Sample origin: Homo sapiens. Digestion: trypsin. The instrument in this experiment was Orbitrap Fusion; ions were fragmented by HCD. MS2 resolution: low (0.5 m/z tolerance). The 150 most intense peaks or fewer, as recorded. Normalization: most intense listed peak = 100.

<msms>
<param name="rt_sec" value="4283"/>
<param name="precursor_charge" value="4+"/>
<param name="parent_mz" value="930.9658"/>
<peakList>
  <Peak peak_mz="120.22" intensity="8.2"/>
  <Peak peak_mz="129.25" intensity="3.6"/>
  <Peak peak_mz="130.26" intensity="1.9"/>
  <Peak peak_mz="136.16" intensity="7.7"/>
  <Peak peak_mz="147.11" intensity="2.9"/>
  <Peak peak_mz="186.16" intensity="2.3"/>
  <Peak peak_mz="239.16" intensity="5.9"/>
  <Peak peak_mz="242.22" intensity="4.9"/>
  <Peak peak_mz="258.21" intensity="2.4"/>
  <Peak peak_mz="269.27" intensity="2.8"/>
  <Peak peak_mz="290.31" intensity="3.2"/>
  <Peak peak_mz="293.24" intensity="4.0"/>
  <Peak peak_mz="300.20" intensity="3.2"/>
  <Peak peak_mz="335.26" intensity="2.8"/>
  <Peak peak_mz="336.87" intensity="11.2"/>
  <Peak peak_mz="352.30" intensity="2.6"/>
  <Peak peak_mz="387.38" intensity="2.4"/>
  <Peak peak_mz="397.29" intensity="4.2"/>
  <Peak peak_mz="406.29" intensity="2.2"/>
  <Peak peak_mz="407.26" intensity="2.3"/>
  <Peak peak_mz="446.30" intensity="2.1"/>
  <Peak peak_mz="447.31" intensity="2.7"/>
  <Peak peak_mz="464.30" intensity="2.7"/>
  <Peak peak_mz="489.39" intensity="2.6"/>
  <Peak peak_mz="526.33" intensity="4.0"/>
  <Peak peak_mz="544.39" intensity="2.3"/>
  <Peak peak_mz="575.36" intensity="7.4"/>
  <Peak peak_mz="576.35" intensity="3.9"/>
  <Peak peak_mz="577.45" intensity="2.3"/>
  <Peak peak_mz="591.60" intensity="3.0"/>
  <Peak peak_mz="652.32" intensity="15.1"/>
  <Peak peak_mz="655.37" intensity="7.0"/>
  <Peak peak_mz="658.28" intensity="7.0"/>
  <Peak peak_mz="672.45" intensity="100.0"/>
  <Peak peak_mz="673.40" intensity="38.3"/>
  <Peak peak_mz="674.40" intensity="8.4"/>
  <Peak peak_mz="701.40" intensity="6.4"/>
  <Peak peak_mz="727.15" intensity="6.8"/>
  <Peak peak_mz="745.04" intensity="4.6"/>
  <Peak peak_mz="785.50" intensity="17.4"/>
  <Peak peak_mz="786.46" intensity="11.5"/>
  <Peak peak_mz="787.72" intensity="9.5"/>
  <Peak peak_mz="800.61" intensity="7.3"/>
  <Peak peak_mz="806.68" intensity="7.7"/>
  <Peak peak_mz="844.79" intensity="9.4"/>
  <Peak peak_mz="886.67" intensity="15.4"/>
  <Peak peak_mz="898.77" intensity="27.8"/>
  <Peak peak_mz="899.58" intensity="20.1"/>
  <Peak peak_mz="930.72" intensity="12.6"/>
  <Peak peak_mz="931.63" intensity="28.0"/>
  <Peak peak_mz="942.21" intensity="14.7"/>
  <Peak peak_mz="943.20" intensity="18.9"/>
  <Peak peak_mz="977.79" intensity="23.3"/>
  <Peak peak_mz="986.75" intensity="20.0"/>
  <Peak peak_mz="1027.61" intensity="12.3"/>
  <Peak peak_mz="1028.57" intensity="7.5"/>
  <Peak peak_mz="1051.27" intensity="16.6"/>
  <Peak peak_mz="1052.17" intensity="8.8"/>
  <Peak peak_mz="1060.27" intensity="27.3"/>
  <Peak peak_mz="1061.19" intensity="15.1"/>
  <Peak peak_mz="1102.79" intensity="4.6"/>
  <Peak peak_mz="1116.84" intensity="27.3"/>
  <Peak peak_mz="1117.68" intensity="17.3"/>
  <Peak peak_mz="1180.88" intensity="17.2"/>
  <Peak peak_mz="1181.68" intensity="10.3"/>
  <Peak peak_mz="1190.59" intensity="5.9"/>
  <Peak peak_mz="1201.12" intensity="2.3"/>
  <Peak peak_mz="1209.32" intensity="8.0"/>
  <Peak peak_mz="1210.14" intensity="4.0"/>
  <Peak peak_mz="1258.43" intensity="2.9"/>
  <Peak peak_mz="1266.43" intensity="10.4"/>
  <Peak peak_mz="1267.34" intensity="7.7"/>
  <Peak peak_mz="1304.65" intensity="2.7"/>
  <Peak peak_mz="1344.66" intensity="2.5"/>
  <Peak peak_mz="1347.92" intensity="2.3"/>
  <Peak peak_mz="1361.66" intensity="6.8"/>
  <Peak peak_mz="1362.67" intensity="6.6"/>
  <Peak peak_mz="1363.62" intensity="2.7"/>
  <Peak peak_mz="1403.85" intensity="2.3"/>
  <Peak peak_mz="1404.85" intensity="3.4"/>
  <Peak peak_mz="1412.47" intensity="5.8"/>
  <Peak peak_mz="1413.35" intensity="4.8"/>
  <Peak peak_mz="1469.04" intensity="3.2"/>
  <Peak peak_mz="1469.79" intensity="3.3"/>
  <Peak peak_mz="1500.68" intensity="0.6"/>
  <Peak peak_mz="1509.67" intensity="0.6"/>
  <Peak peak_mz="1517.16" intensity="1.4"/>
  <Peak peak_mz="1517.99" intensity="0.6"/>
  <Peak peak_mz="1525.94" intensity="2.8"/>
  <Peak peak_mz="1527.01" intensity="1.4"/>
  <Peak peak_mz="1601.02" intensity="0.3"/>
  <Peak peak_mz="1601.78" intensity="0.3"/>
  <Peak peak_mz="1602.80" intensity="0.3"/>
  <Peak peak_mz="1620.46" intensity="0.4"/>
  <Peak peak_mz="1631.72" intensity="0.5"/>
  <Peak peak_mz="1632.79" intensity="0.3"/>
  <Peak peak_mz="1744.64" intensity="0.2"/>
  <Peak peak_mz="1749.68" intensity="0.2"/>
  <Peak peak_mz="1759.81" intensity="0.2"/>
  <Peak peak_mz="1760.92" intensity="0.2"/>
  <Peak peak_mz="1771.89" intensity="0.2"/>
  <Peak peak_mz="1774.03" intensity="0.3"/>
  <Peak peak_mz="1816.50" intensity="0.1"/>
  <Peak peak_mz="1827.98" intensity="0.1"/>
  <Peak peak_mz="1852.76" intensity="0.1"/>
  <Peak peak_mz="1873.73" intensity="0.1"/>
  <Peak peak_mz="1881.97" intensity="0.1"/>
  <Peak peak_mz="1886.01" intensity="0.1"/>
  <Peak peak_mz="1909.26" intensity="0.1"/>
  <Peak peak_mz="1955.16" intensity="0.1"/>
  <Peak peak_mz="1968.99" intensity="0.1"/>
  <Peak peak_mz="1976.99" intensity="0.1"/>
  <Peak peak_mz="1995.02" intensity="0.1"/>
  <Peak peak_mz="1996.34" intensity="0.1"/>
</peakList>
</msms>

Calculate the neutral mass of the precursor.
By the relation M = (m/z − 1.00728) × 4, M is 3719.834 Da.

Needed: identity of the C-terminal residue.
K (lysine).

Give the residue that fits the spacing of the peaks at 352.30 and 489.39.
The distance between the peaks is 137.09, which fits the residue mass of histidine (H), 137.06.

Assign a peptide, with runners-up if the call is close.
- HTIHIGKEGQHDVFGDISFLQGNYELLPGNQEK - 99%

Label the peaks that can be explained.
y_6 = 672.45, y_6 M+1 = 673.40, b_19++ = 1060.27, b_20++ = 1116.84, b_18-H2O++ = 977.79, b_18++ = 986.75, b_17++ = 943.20, y_7 = 785.50, b_21++ = 1180.88, b_19-H2O++ = 1051.27, b_16++ = 886.67, b_25+++ = 942.21, y_9 = 1027.61, y_7 M+1 = 786.46, y_6++ = 336.87, b_23++ = 1266.43, b_21+++ or b_7 = 787.72, b_23+++ = 844.79, imm(F) = 120.22, b_22++ = 1209.32, imm(Y) = 136.16, y_9 M+1 = 1028.57, y_5 = 575.36, y_6-NH3 = 655.37, b_13++ = 727.15, y_12 = 1361.66, y_12 M+1 = 1362.67, b_2 = 239.16, y_10 = 1190.59, b_25++ = 1412.47, y_1-H2O = 129.25, b_26++ = 1469.04, y_1 = 147.11, y_11 = 1304.65, b_4 = 489.39, b_3 = 352.30, y_12-NH3 = 1344.66, y_2-H2O = 258.21, y_3-NH3 = 387.38, b_24++ = 1347.92

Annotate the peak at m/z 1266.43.
At m/z 1266.43: b_23++, corresponding to the first 23 residues (HTIHIGKEGQHDVFGDISFLQGN), charge 2+.

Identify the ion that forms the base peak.
At m/z 672.45: y_6, corresponding to the last 6 residues (PGNQEK), charge 1+.

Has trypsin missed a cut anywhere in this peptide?
1 skipped, after K7.

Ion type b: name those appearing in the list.
b2, b3, b4, b13, b16, b17, b18, b19, b20, b21, b22, b23, b24, b25 and b26.